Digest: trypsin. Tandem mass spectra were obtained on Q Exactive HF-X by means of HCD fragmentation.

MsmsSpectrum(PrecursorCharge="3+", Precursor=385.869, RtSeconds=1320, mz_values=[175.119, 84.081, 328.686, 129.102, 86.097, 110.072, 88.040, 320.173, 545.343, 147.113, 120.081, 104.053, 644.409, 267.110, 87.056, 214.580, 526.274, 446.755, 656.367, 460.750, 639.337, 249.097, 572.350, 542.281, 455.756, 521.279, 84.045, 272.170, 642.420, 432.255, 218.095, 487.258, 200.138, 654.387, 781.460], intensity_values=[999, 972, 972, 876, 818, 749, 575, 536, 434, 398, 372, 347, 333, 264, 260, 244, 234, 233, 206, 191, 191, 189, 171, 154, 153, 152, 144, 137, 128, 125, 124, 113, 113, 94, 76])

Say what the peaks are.
y1 +K	147.113
y3 +RE	432.255
y4 +L	545.343
y5 +V	644.409
y6 +H	781.460
y7^2 +E	455.756
y8^2 +M	521.279
y1-18	129.102
y7-18^2	446.755
a1	87.056
a2	218.095
imm E-18	84.045
imm K-17	84.081
imm L/I	86.097
imm M	104.053
imm H	110.072

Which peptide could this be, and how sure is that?
NMEHVLREK
Certainty: 0.99
Alternatives: nothing close

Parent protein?
E3 ubiquitin-protein ligase TRIM35 (Trim35, Q8C006), residues 150 to 158.

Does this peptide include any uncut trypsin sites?
Missed cleavages: 1; C-terminal to R7.